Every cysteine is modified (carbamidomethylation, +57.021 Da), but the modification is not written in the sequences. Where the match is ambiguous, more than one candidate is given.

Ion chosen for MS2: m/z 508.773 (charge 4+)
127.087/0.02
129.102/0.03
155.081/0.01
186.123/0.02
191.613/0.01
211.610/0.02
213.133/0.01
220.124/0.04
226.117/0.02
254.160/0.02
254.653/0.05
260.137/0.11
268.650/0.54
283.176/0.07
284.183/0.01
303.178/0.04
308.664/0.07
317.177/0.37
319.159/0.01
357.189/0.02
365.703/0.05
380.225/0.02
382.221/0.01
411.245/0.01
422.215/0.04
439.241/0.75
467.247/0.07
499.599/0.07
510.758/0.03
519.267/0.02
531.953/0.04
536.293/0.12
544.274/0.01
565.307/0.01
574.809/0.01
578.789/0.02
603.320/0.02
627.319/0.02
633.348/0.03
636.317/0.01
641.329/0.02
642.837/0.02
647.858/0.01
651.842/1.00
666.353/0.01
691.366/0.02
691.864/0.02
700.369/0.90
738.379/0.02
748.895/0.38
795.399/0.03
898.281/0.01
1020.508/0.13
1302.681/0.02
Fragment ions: y(3) = 319.16 | y(5) = 544.27 | y(6) = 641.33 | y(7) = 738.38 | y(8) = 795.40 | y(10) = 1020.51 | y(10)(2+) = 510.76 | y(11)(2+) = 574.81 | y(12)(2+) = 603.32 | y(13) = 1302.68 | y(13)(2+) = 651.84 | y(14)(2+) = 700.37 | y(14)(3+) = 467.25 | y(15)(2+) = 748.90 | y(15)(3+) = 499.60 | y(16)(3+) = 531.95 | b(2) = 254.16 | b(3) = 382.22 | b(3)(2+) = 191.61 | b(4) = 439.24 | b(4)(2+) = 220.12 | b(5) = 536.29 | b(5)(2+) = 268.65 | b(6) = 633.35 | b(6)(2+) = 317.18 | b(7)(2+) = 365.70 | b(13)(2+) = 647.86 | y(1)-H2O = 129.10 | y(13)-H2O(2+) = 642.84 | y(14)-H2O(2+) = 691.37 | y(14)-NH3(2+) = 691.86 | b(4)-NH3 = 422.22 | b(4)-NH3(2+) = 211.61 | b(5)-NH3 = 519.27 | b(5)-NH3(2+) = 260.14 | b(6)-NH3(2+) = 308.66 | b(7)-NH3(2+) = 357.19 | a(4) = 411.25 | int GP-CO = 127.09 | int GP = 155.08 | int GK = 186.12 | int PQ = 226.12 | int PGK = 283.18 | int PGKPQG = 565.31
Top candidate: RPQGPPPPGKPQGPPPQGDK
How sure: 0.99
Modifications: none; Formula: C90H142N28O26; Calculated monoisotopic mass: 2031.0650 Da; Backbone bonds with an ion: 14 of 19; Protein match: Basic salivary proline-rich protein 1 (PRB1, P04280); Neutral mass: 2031.063 Da

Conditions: The sample material stems from Homo sapiens. Ions fragmented via HCD.